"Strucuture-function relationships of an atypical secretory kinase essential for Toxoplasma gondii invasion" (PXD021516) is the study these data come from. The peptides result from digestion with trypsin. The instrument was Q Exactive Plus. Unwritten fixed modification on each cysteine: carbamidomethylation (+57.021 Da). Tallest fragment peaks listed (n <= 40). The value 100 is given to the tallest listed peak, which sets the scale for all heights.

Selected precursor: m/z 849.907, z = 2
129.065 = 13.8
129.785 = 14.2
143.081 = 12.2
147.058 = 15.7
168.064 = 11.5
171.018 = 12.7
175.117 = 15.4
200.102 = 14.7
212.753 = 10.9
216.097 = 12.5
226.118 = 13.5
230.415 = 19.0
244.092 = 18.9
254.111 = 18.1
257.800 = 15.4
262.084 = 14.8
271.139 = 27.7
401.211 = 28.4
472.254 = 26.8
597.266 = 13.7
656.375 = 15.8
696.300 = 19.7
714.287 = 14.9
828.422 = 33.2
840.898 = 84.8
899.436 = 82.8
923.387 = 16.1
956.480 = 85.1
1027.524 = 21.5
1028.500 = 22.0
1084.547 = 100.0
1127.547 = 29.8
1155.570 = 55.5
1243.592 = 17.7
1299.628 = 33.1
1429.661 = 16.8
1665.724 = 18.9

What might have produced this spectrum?
QAAEGSAGAGAGGLEAPER - 0.99

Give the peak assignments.
- y1 +R, 175.117
- y3 +PE, 401.211
- y4 +A, 472.254
- y8, 828.422
- y10 +GA, 956.480
- y11 +A, 1027.524
- y12 +G, 1084.547
- y13 +A, 1155.570
- y15 +GS, 1299.628
- b2 +QA, 200.102
- b3 +A, 271.139
- b3-NH3, 254.111
- b7-H2O, 597.266
- p-H2O^2, 840.898
- int AG, 129.065
- int AA, 143.081
- int GSA, 216.097

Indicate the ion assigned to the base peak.
The signal at m/z 1084.547 corresponds to y12, namely the last 12 residues (GAGAGGLEAPER), charge 1+.

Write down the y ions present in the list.
y1, y3, y4, y8, y10, y11, y12, y13 and y15.

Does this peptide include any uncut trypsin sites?
No, none.

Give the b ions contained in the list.
b2 and b3.